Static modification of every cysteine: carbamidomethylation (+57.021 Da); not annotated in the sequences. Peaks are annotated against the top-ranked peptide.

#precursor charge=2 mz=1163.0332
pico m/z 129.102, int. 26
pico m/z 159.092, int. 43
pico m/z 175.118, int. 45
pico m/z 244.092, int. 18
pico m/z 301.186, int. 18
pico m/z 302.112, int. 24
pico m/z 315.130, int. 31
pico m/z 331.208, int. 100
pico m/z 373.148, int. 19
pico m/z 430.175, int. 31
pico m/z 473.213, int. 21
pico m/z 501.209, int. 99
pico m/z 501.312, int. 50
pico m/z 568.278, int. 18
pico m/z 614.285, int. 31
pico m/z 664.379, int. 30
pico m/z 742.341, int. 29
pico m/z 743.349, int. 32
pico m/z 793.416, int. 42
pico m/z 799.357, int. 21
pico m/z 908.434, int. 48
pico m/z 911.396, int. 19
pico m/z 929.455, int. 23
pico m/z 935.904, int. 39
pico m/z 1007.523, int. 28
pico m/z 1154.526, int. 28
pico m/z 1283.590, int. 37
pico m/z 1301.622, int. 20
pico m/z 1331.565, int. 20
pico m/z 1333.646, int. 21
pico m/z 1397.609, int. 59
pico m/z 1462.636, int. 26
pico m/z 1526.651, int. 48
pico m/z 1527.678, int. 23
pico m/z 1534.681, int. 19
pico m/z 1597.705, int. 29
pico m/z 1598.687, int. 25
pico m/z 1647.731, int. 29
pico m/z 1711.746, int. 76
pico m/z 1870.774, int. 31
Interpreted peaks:
175.118	y1
331.208	y3
501.312	y5
664.379	y6
793.416	y7
908.434	y8
1007.523	y9
1283.590	y11
1397.609	y12
1526.651	y13
1597.705	y14
799.357	y14 2+
1711.746	y15
430.175	b4
501.209	b5
614.285	b6
911.396	b9-NH3
473.213	a5
1154.526	prec-NH3 2+
244.092	int EN
302.112	int WD
315.130	int NAE
373.148	int AWD
159.092	immonium W
Assignment: GAWDAINAENEM[Oxidation]VDEYGIGVR, probable, 90%
PTMs: oxidation on M12
Formula: C99H149N27O36S
Error: +6.0 ppm
Matched intensity: 71%
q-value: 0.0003
Protein: Coatomer subunit gamma (AXG93_2839s1150, A0A176VDS9)
Observed mass: 2324.052 Da
Residues the ladder does not order: G1-D4, E11-M12, G17-I18, G19-V20

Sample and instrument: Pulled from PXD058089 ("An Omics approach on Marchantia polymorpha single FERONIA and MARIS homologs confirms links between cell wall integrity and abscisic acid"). Sampled organism(s): Marchantia polymorpha. Sample details: run type: fraction series; material: thallus with rhizoids; pooled conditions: Tak-1, Tak-2, Mpfer-1, Mpmri-1; extract: strong cation exchange fractionation; fraction: SCX fraction 6. Protease used: trypsin. Fragmentation was carried out by HCD, with Q Exactive Plus as the instrument.